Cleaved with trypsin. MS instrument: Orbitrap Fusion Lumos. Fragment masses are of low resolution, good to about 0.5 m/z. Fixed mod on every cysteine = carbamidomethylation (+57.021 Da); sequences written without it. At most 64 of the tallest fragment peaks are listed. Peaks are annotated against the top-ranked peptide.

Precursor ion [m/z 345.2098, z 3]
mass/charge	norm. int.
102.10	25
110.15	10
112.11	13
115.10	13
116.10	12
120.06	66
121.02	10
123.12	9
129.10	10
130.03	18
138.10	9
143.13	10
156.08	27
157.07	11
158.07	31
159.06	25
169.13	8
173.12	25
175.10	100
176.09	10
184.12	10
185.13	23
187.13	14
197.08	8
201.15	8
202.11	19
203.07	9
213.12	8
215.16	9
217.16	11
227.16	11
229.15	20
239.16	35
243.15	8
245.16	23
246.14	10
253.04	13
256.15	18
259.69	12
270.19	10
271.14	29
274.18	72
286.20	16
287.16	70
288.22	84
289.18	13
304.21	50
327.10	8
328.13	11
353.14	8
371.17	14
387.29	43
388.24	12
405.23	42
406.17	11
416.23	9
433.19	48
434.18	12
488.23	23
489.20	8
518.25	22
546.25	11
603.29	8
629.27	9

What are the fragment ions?
175.10: y1 +R | 288.22: y2 +L | 387.29: y3 +V | 488.23: y4 +T | 304.21: b2 +FR | 433.19: b3 +E | 217.16: b3(2+) | 546.25: b4 +L | 158.07: y1-NH3 | 270.19: y2-H2O | 271.14: y2-NH3 | 286.20: b2-H2O | 287.16: b2-NH3 | 416.23: b3-NH3 | 405.23: a3 | 120.06: imm. F | 388.24: y3+i | 434.18: b3+i | 489.20: y4+i

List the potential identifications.
FRELTVLR
P(correct): 99%

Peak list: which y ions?
y1, y2, y3 and y4.

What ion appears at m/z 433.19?
m/z 433.19 is due to b3, that is, the first 3 residues (FRE), charge 1+.

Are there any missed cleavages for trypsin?
1 altogether: after R2.

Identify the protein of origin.
NADPH-dependent ferric-chelate reductase (yqjH, Q46871), residues 17 to 24.